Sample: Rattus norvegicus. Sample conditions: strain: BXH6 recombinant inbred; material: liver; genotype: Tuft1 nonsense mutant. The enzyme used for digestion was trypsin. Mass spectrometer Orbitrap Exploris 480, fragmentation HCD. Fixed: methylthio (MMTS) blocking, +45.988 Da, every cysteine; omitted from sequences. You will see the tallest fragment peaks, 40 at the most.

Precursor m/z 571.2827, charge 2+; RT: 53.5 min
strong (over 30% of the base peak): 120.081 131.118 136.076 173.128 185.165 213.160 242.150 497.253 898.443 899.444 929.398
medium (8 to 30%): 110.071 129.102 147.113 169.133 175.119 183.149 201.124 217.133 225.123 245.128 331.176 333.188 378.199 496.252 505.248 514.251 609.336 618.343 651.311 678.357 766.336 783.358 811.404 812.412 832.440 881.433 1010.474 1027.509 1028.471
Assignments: 147.113 y1; 378.199 y4; 651.311 y6; 766.336 y7; 929.398 y8; 1028.471 y9; 213.160 b2; 129.102 y1-H2O; 185.165 a2; 136.076 imm Y
Suggested sequence: LVYDSWSSGK
Match probability: 0.99
Other contenders: none in contention
Molecular formula: C52H76N12O17
Calculated monoisotopic mass: 1140.5451 Da
Precursor mass error: +5.0 ppm
Explained intensity: 38%
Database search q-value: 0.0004
Order not fixed by the main ion series: S5-W6, S7-G9